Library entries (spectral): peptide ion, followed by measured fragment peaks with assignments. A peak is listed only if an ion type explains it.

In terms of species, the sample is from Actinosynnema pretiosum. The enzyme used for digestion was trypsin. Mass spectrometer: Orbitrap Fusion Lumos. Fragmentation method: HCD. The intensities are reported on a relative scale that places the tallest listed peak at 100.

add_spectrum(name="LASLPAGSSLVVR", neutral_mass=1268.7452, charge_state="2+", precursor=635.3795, data=[
    (141.102,4,"int(PA-28)"),
    (157.133,9,"a2"),
    (158.092,3,"y1-17"),
    (159.077,2,"int(AS)"),
    (169.097,4,"int(PA)"),
    (173.128,6,"int(SL-28)"),
    (175.119,18,"y1"),
    (185.128,23,"b2"),
    (201.123,2,"int(SL)"),
    (254.149,33,"b3-18"),
    (257.160,3,"y2-17"),
    (272.160,20,"b3"),
    (274.187,2,"y2"),
    (313.152,4,"int(PAGS)"),
    (400.181,2,"int(PAGSS)"),
    (443.260,5,"y9^2+"),
    (486.337,2,"y4"),
    (513.266,5,"int(PAGSSL)"),
    (573.370,4,"y5"),
    (660.403,3,"y6"),
    (717.424,22,"y7"),
    (788.460,27,"y8"),
    (867.500,7,"y9-18"),
    (868.487,5,"y9-17"),
    (885.513,100,"y9"),
    (998.597,2,"y10"),
    (1085.625,8,"y11"),
    (1156.668,2,"y12")
])
How sure: very strong